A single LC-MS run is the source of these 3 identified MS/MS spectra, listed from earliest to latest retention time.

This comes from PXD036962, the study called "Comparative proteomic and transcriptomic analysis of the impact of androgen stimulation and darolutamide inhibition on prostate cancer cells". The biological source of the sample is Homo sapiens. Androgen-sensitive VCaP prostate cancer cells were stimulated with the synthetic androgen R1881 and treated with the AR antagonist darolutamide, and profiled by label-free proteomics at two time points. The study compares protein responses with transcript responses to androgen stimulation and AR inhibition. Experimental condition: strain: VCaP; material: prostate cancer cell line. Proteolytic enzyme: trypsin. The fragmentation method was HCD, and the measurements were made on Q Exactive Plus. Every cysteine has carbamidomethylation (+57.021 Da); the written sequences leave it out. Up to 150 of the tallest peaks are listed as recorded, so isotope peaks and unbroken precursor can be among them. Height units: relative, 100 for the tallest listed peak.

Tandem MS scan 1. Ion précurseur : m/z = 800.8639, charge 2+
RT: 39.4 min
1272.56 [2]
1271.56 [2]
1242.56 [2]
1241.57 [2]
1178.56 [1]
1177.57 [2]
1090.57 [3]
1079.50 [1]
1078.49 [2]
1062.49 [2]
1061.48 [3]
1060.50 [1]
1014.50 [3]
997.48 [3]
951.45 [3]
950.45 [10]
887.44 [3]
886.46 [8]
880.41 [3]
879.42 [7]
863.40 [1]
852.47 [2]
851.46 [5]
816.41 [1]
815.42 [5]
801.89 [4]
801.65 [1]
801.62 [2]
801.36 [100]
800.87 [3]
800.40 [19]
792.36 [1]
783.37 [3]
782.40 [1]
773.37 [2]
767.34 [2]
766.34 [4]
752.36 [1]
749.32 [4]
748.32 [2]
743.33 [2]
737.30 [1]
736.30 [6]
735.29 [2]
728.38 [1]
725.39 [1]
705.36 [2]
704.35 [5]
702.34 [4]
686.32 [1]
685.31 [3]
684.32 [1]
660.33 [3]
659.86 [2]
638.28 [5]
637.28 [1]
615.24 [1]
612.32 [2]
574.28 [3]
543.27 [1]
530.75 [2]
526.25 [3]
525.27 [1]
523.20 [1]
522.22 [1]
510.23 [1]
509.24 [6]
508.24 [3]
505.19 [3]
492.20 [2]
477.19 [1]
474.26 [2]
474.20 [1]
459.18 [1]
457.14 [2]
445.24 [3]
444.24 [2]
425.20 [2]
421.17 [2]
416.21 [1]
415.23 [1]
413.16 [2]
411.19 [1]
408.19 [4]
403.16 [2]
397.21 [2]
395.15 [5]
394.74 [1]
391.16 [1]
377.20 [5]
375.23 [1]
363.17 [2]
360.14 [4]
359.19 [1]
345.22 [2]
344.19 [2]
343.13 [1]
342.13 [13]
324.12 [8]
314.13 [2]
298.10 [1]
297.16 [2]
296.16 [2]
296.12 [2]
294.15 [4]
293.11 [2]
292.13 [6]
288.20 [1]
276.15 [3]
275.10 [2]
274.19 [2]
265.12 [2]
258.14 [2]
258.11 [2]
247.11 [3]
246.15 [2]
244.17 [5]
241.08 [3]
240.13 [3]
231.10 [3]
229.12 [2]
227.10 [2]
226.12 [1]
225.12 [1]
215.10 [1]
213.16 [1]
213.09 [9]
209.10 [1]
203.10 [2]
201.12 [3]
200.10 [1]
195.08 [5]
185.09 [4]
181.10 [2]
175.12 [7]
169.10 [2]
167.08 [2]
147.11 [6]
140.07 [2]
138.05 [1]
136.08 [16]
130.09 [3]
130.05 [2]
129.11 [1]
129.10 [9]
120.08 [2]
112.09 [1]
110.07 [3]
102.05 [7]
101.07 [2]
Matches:
* ETEYQALQETNM[Oxidation]K - very strong, 99%
Interpreted peaks: [(136.08, "Y immonium"), (342.13, "b3-H2O+"), (950.45, "y8+"), (129.10, "y1-H2O+"), (213.09, "b2-H2O+"), (886.46, "y8-CH4SO+"), (879.42, "y7+"), (102.05, "a1+"), (147.11, "y1+"), (509.24, "y4+"), (815.42, "y7-CH4SO+"), (638.28, "y5+"), (360.14, "b3+"), (749.32, "y6-NH3+"), (408.19, "y3+"), (294.15, "y2+"), (766.34, "y6+"), (702.34, "y6-CH4SO+"), (231.10, "b2+"), (574.28, "y5-CH4SO+"), (445.24, "y4-CH4SO+"), (1061.48, "y9-NH3+"), (130.09, "y1-NH3+"), (505.19, "b4-H2O+"), (951.45, "y8+ M+1"), (101.07, "Q immonium"), (203.10, "a2+"), (403.16, "internal EYQ-H2O"), (767.34, "y6+ M+1"), (421.17, "internal EYQ"), (344.19, "y3-CH4SO+"), (530.75, "y9-H2O++"), (492.20, "y4-NH3+"), (1242.56, "y10+ M+1"), (363.17, "internal YQA"), (1241.57, "y10+"), (748.32, "y6-H2O+"), (522.22, "internal TEYQ"), (1060.50, "y9-H2O+"), (391.16, "y3-NH3+"), (523.20, "b4+")]

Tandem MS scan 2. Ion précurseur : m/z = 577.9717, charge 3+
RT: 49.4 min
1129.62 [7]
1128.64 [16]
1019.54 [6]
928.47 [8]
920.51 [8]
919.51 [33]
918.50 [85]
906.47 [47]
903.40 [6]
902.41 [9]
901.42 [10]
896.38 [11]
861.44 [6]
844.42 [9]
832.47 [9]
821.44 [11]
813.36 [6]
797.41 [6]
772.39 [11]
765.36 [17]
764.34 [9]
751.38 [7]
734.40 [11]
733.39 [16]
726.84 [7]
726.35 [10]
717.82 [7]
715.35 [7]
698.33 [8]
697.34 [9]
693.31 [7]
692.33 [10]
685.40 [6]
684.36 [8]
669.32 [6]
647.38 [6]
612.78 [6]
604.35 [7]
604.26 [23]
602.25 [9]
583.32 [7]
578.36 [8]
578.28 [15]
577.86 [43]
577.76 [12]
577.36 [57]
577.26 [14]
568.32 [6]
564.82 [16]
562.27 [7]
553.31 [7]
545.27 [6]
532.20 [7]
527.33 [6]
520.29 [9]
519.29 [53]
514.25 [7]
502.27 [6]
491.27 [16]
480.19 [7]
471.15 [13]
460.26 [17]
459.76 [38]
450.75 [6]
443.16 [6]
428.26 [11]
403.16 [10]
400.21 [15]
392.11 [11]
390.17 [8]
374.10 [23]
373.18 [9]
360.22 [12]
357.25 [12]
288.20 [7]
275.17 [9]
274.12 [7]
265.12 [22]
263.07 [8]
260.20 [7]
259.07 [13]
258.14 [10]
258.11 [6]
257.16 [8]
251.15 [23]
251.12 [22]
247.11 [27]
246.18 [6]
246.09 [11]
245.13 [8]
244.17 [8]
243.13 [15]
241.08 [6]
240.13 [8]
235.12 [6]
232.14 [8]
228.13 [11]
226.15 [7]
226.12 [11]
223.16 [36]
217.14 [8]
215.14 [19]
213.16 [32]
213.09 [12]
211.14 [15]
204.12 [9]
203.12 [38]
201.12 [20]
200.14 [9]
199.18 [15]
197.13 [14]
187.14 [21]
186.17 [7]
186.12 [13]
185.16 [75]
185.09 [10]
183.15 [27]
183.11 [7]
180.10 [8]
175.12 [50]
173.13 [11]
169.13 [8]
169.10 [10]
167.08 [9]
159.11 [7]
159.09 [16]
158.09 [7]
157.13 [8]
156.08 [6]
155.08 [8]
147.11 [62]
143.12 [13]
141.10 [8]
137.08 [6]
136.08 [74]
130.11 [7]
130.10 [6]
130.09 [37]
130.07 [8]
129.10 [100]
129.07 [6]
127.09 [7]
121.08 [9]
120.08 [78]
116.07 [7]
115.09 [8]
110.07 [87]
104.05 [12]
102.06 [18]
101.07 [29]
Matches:
* VLEM[Oxidation]DPLPSSKPFQK - very strong, 99%
Interpreted peaks: [(129.10, "y1-H2O+"), (918.50, "y8+"), (120.08, "F immonium"), (185.16, "a2+"), (147.11, "y1+"), (519.29, "y4+"), (459.76, "y8++"), (130.09, "y1-NH3+"), (919.51, "y8+ M+1"), (213.16, "b2+"), (101.07, "Q immonium"), (604.26, "b5+"), (374.10, "internal EM[Oxidation]D-H2O"), (102.06, "E immonium"), (460.26, "internal SKPF"), (564.82, "y10++"), (1128.64, "y10+"), (104.05, "M immonium"), (392.11, "internal EM[Oxidation]D"), (258.14, "y2-NH3+"), (373.18, "internal PFQ"), (121.08, "F immonium M+1"), (275.17, "y2+"), (520.29, "y4+ M+1"), (390.17, "internal LEM[Oxidation]"), (257.16, "y2-H2O+"), (920.51, "y8+ M+2"), (186.17, "a2+ M+1"), (502.27, "y4-NH3+"), (647.38, "y5+"), (450.75, "y8-H2O++")]

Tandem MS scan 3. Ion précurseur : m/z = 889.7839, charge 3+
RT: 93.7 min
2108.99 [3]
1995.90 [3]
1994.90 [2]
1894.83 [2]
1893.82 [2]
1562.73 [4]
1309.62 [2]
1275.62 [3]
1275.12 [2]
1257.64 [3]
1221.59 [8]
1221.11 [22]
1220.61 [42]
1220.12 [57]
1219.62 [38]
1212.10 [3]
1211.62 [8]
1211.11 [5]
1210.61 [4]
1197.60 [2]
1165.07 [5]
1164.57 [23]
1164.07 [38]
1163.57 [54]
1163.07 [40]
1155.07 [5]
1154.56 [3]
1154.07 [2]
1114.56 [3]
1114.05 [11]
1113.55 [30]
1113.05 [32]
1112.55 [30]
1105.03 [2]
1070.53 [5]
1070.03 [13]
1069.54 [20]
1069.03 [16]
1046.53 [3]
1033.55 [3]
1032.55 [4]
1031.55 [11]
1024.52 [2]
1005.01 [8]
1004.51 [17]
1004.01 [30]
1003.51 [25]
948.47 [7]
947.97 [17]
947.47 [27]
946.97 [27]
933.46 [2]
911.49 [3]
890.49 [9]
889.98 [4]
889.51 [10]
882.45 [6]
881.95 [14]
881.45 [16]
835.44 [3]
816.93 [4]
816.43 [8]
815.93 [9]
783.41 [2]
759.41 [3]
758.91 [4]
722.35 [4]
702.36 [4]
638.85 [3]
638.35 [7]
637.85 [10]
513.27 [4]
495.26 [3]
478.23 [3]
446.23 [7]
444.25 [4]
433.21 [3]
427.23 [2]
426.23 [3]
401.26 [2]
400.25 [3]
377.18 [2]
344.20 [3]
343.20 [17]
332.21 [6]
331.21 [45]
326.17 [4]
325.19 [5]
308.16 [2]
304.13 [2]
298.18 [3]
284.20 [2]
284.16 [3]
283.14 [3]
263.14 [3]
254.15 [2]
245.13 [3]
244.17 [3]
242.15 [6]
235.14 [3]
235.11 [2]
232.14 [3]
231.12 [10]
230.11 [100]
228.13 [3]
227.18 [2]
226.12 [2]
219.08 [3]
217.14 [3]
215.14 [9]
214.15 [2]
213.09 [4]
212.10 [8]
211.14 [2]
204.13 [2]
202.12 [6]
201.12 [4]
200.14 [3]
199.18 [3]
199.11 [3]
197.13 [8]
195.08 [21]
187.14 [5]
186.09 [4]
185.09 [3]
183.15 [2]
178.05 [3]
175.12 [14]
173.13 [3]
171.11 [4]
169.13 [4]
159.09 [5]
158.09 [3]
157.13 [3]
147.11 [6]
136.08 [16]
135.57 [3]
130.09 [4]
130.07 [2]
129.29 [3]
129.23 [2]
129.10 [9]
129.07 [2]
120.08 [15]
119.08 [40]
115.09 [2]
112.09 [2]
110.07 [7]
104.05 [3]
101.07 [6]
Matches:
* TQLTSMLMMNLESRPVIFEDVGR - very strong, 99%
Interpreted peaks: [(230.11, "b2+"), (1220.12, "y21++ M+1"), (1163.57, "y20++ M+1"), (331.21, "y3+"), (1220.61, "y21++ M+2"), (1163.07, "y20++"), (1219.62, "y21++"), (1164.07, "y20++ M+2"), (1113.05, "y19++ M+1"), (1004.01, "y17++ M+1"), (1113.55, "y19++ M+2"), (1112.55, "y19++"), (946.97, "y16++"), (947.47, "y16++ M+1"), (1003.51, "y17++"), (1164.57, "y20++ M+3"), (1221.11, "y21++ M+3"), (1069.54, "y18++ M+1"), (1004.51, "y17++ M+2"), (947.97, "y16++ M+2"), (343.20, "b3+"), (1069.03, "y18++"), (881.45, "y15++"), (120.08, "F immonium"), (175.12, "y1+"), (881.95, "y15++ M+1"), (1070.03, "y18++ M+2"), (1031.55, "y9+"), (1114.05, "y19++ M+3"), (637.85, "y11++"), (231.12, "b2+ M+1"), (215.14, "internal LT"), (815.93, "y14++"), (197.13, "internal PV"), (1005.01, "y17++ M+3"), (1211.62, "y21-H2O++ M+2"), (816.43, "y14++ M+1"), (212.10, "b2-H2O+"), (948.47, "y16++ M+3"), (638.35, "y11++ M+1"), (446.23, "y4+"), (332.21, "y3+ M+1"), (882.45, "y15++ M+2"), (101.07, "Q immonium"), (202.12, "a2+"), (242.15, "internal QL"), (187.14, "internal LT-CO"), (1070.53, "y18++ M+3"), (1211.11, "y21-H2O++ M+1"), (325.19, "b3-H2O+"), (169.13, "internal PV-CO"), (444.25, "b4+"), (1032.55, "y9+ M+1"), (702.36, "y12++"), (213.09, "b2-NH3+"), (326.17, "b3-NH3+"), (758.91, "y13++"), (722.35, "y6+"), (1210.61, "y21-H2O++"), (513.27, "b5-H2O+"), (158.09, "y1-NH3+"), (1033.55, "y9+ M+2"), (232.14, "y2+"), (344.20, "b3+ M+1"), (426.23, "b4-H2O+"), (219.08, "internal SM"), (759.41, "y13++ M+1"), (217.14, "internal ML-CO"), (245.13, "internal ML"), (104.05, "M immonium"), (433.21, "internal LTSM"), (638.85, "y11++ M+2"), (200.14, "internal NL-CO"), (228.13, "internal NL"), (112.09, "R-NH3 immonium"), (214.15, "internal QL-CO")]